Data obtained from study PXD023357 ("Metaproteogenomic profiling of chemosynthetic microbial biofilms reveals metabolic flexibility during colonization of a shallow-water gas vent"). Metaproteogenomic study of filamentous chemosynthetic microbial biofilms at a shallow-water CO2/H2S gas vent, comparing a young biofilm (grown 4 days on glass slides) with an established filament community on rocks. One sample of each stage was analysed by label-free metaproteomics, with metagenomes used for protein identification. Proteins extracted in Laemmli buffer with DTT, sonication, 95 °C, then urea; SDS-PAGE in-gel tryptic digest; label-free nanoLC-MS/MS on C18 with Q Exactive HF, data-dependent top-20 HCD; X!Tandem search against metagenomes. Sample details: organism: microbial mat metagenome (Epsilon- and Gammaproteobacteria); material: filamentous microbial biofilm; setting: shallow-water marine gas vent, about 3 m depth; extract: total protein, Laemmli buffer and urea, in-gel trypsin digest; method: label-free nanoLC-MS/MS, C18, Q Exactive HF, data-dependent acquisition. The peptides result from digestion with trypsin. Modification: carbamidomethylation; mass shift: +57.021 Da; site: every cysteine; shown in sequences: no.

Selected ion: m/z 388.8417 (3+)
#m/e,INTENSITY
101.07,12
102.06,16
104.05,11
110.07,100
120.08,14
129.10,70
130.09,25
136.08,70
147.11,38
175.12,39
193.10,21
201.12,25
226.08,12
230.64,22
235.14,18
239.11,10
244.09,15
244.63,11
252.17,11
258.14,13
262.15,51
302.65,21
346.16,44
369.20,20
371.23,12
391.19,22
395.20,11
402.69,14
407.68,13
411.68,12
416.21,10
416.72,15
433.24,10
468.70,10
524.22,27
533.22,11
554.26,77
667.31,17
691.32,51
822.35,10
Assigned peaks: y1+ +R (175.12); y2+ +S (262.15); y3+ +E (391.19); y4+ +Y (554.26); y5+ +H (691.32); y5++ (346.16); y6+ +M (822.35); y6++ (411.68); y7++ +N (468.70); y8++ +E (533.22); y8-H2O++ (524.22); a2+ (201.12); int EN-H2O (226.08); int EN (244.09); Imm-E (102.06); Imm-M (104.05); Imm-H (110.07); Imm-Y (136.08)
Best hit: VENMHYESR (prob. 99%)
Modified residues: none; Mass error: +0.3 ppm; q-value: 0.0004; Order not fixed by the main ion series: none